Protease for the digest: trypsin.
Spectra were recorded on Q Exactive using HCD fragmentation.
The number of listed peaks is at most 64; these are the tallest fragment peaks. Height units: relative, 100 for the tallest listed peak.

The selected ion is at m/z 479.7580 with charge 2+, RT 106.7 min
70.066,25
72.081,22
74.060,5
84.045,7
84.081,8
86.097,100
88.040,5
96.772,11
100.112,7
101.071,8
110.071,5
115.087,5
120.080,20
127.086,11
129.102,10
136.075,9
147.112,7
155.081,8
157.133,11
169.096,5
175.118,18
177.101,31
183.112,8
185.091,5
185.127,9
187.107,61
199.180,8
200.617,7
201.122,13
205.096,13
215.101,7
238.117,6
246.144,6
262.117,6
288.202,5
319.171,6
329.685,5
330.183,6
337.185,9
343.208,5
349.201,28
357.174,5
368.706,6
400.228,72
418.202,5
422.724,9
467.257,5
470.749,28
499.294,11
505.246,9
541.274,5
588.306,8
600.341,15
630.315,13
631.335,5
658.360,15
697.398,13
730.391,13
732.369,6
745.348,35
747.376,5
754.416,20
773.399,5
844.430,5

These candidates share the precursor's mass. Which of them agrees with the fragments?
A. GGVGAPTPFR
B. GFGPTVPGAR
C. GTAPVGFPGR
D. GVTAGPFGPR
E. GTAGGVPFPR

Which one? B, GFGPTVPGAR. The counts of b and y ions that match are 1 for A, 9 for B, 2 for C, 2 for D and 1 for E.

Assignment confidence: near certain
Matched peaks: 175.12 (y1), 400.23 (y4), 499.29 (y5), 600.34 (y6), 697.40 (y7), 349.20 (y7^2+), 754.42 (y8), 205.10 (b2), 262.12 (b3), 368.71 (y8-H2O^2+), 541.27 (b6-H2O), 177.10 (a2), 470.75 (parent-H2O^2+), 70.07 (immonium P), 72.08 (immonium V), 74.06 (immonium T), 120.08 (immonium F)